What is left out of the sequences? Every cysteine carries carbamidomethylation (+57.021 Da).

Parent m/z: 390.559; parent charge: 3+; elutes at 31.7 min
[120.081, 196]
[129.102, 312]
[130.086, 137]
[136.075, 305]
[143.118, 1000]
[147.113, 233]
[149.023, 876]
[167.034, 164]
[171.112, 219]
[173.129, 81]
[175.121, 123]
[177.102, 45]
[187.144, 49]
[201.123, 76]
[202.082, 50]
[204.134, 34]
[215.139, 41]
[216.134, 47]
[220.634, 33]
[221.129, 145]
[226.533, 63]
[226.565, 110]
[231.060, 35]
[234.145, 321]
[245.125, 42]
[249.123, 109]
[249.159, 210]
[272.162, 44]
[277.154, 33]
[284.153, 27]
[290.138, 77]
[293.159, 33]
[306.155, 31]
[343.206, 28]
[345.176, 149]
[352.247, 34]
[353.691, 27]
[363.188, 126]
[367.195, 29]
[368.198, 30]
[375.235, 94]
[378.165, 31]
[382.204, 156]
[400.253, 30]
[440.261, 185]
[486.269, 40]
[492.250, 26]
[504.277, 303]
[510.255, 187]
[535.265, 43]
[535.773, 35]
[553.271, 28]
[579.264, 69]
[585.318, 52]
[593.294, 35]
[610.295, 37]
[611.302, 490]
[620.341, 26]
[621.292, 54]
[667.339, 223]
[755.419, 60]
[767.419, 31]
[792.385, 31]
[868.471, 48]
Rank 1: LSTLGLHTATR
How sure: 45%
Competing matches: LSTIGLHTATR (prob. 45%)
The I/L forms fit the peaks equally well.
Peak annotations (top candidate):
* 175.121 = y_1
* 585.318 = y_5
* 293.159 = y_5 2+
* 755.419 = y_7
* 201.123 = b_2
* 284.153 = y_5-H2O 2+
* 173.129 = a_2

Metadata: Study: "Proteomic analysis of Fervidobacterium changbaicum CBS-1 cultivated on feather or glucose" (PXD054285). Species: Fervidobacterium changbaicum. Sample details: strain: CBS-1; genome: CP026721. Peptides were generated by digestion with trypsin. What were the spectra measured on? Orbitrap Exploris 480.